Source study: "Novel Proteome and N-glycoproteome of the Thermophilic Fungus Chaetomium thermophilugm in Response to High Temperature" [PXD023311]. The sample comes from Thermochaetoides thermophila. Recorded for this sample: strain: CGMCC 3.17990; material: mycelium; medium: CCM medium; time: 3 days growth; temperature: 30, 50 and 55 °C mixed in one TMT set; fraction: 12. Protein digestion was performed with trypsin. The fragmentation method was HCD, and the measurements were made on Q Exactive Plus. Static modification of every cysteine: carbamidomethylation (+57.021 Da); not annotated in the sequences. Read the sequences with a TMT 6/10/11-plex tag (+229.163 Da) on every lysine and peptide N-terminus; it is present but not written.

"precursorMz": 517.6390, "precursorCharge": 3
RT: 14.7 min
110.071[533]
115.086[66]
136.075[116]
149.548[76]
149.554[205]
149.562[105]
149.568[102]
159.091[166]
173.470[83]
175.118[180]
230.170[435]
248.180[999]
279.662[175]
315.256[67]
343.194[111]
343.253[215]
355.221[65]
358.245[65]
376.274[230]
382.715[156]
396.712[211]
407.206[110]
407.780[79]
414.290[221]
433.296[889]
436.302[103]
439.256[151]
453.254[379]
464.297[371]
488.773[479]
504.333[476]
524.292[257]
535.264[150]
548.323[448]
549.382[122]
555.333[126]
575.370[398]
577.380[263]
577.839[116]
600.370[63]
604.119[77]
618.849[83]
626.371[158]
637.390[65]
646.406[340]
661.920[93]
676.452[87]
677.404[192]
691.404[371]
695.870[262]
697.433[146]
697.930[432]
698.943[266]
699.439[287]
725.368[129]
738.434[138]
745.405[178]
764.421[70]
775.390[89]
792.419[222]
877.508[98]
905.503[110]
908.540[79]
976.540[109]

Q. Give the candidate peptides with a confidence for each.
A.
* RGDAYLAAAGK, 99%

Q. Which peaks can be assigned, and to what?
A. 136.08: Y immonium, 230.17: whole tag, 279.66: b3++, 376.27: y1+, 396.71: b5++, 433.30: y2+, 453.25: b6++, 488.77: b7++, 504.33: y3+, 524.29: b8++, 575.37: y4+, 646.41: y5+, 764.42: a5+, 775.39: b5-NH3+, 792.42: b5+, 877.51: a6+, 905.50: b6+, 976.54: b7+

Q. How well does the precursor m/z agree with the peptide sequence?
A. Taking 517.6400 as the calculated m/z, the error equals -2.0 ppm.

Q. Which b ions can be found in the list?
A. b3, b5, b6, b7 and b8.

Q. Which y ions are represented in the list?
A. y1, y2, y3, y4 and y5.

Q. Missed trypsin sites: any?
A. 1, after R1.